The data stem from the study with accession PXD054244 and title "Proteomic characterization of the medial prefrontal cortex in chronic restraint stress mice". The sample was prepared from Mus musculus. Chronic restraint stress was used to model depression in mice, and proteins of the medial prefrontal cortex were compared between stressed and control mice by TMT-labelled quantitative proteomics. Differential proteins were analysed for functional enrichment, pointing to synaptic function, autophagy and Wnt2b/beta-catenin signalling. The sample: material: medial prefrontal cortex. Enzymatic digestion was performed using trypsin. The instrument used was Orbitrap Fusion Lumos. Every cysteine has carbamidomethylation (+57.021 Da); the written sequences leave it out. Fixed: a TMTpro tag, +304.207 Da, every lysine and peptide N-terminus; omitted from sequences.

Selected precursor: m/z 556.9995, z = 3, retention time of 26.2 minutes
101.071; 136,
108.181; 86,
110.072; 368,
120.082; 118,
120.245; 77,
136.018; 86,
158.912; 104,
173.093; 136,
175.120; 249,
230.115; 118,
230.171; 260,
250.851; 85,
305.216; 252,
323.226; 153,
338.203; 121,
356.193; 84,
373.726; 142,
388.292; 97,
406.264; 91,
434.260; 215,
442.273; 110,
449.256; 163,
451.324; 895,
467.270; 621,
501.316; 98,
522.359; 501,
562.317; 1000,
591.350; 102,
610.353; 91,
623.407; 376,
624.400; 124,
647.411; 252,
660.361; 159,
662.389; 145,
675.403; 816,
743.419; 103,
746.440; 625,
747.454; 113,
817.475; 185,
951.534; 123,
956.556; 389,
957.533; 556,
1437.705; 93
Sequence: EAGIAATQTAK
Confidence: almost certain
Modified residues: only the fixed ones | Molecular formula: C60[13C]14H127N15[15N]4O23 | Monoisotopic mass: 1667.9703 Da | Precursor neutral mass: 1667.977 Da | Residues the ladder does not order: A2-G3, T7-Q8
Annotated peaks:
451.324 y1
522.359 y2
623.407 y3
434.260 b1
562.317 b3
675.403 b4
746.440 b5
817.475 b6
406.264 a1
647.411 a4
173.093 int AT
230.115 int TQ
101.071 Imm-Q
305.216 whole tag